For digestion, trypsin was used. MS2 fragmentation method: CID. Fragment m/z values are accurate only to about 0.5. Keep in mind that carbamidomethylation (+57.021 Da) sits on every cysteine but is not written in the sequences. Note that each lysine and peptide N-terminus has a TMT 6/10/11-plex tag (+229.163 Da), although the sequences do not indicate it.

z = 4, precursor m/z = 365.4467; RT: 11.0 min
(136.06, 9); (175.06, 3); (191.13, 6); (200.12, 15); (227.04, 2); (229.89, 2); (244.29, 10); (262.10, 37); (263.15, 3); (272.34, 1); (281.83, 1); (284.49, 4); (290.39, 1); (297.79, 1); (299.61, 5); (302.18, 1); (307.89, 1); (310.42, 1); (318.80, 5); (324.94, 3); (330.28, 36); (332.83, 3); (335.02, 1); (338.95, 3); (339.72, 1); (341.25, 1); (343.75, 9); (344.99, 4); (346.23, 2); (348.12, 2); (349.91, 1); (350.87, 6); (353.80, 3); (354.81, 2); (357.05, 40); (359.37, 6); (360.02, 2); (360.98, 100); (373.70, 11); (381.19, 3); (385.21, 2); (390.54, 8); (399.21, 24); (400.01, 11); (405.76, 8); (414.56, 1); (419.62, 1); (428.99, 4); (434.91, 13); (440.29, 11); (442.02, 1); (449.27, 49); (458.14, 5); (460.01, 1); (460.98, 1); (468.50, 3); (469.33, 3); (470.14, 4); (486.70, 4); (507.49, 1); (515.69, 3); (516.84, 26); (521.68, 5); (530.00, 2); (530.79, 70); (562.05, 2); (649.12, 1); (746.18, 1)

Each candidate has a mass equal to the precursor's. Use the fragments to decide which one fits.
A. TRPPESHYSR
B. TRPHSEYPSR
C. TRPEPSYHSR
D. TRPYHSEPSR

Best fit: C
Matched b and y fragment ions: 13 for A, 10 for B, 18 for C and 9 for D.

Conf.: 0.99
Labelled peaks:
- Y immonium, 136.06
- y1, 175.06
- y3++, 200.12
- b2++, 244.29
- y2, 262.10
- b4++, 357.05
- parent-H2O++++, 360.98
- y6++, 373.70
- y3-H2O, 381.19
- y3, 399.21
- b5++, 405.76
- b6-H2O++, 440.29
- b6++, 449.27
- b2-H2O, 469.33
- y8++, 486.70
- b7++, 530.79